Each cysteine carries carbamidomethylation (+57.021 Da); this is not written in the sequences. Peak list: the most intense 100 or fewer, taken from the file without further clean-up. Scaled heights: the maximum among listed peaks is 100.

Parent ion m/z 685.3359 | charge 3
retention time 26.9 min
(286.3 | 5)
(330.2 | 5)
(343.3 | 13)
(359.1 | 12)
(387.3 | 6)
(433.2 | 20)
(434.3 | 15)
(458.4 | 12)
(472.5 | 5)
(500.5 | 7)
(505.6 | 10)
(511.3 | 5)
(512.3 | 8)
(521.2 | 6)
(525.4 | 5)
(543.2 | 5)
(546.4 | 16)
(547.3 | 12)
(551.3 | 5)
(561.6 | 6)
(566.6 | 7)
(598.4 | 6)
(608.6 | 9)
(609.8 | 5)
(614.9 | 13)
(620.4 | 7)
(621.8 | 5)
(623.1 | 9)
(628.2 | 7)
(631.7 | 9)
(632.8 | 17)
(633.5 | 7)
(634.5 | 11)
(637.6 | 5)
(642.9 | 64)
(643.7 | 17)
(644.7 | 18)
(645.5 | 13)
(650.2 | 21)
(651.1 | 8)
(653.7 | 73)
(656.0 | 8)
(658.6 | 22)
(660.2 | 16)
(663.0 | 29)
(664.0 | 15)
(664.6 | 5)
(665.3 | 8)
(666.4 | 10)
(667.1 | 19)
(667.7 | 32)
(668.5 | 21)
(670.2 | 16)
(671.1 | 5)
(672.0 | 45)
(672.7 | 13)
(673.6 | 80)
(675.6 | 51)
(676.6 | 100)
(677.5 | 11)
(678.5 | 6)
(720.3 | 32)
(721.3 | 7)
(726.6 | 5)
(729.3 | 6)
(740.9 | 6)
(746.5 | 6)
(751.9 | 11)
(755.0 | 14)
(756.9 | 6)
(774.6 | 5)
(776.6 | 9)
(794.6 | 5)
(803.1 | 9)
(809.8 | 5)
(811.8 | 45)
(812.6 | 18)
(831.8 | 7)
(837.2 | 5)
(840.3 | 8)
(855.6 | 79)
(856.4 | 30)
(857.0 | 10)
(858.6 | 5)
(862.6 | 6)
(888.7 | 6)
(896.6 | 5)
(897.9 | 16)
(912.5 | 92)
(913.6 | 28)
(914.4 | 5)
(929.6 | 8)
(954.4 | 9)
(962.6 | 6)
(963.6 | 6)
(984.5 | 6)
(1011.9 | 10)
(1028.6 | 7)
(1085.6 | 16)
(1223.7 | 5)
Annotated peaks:
675.6	y6
811.8	b14++
433.2	y4
897.9	b16++
546.4	y5 or y10++
755.0	b13++
458.4	b4
359.1	y3-NH3
954.4	b17++
963.6	b8
330.2	b3
Sequence: LTDKLDNYESTVELGDNK
ID confidence: 0.99
Lower-ranked matches: none close
Chemical formula: C87H140N22O35 | Error: +0.4 ppm | Backbone bonds with an ion: 8 of 17 | Observed mass: 2052.986 Da

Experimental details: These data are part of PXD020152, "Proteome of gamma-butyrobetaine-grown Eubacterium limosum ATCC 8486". Species of origin: Eubacterium limosum. Recorded for this sample: strain: ATCC 8486; genome: CP019962.1; material: cells; treatment: gamma-butyrobetaine as growth substrate; dose: 50 mM; medium: defined anaerobic low salt medium. The proteins had been digested by trypsin. MS instrument: Orbitrap Fusion. MS2 resolution: low (0.5 m/z tolerance).